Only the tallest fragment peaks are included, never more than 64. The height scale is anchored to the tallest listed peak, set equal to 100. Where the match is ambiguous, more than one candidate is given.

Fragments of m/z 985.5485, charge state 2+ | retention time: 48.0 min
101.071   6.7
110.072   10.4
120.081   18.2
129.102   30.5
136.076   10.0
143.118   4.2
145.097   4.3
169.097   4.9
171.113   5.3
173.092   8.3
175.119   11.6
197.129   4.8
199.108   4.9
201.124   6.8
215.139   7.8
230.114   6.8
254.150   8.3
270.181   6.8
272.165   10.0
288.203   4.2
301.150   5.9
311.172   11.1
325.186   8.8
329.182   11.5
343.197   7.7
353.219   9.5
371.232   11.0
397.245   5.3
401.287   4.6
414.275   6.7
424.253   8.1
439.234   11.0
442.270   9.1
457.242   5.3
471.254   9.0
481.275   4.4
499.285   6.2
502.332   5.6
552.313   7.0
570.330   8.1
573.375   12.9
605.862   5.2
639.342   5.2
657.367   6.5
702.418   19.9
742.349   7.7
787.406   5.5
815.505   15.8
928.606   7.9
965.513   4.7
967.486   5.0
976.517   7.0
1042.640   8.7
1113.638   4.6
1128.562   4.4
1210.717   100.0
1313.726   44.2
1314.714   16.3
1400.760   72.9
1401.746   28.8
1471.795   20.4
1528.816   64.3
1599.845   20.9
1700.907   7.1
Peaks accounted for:
mz,ion
129.102,a2
143.118,int GI-CO
145.097,int TA-CO
169.097,int PA
171.113,int GI
173.092,int TA
175.119,y1
197.129,int IT-H2O
215.139,int IT
230.114,int TAG
270.181,b3
288.203,y2
301.150,int TAGA
343.197,int GITA
353.219,b4-H2O
371.232,b4
401.287,y3
414.275,a5
424.253,b5-H2O
442.270,b5
481.275,b6-H2O
499.285,b6
502.332,y4
552.313,b7-H2O
570.330,b7
573.375,y5
605.862,y11++
639.342,b8-H2O
657.367,b8
702.418,y6
742.349,b9-H2O
815.505,y7
976.517,precursor-H2O++
1042.640,y9
1210.717,y11
1313.726,y12
1400.760,y13
1471.795,y14
1528.816,y15
1599.845,y16
1700.907,y17
Top hit: VGITAGASCPANLIEATILR (probable, 90%)
Monoisotopic mass: 1969.0666 Da
Error: +8.0 ppm
Share of listed intensity explained: 74%
Backbone bonds with an ion: 15 of 19
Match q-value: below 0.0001
Protein match: 4-hydroxy-3-methylbut-2-enyl diphosphate reductase (ispH, B2UM22)
Species: Akkermansia muciniphila
Neutral mass: 1969.082 Da
Residues the ladder does not order: V1-I3, P10-A11, N12-L13

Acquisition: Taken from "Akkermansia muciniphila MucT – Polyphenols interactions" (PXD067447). This one is from Akkermansia muciniphila ATCC BAA-835. Sample conditions: strain: MucT (ATCC BAA-835); material: cells; medium: basal medium; treatment: vehicle control; time: 12 h. Cleaved with trypsin. Fragmentation was carried out by HCD, with Orbitrap Exploris 480 as the instrument.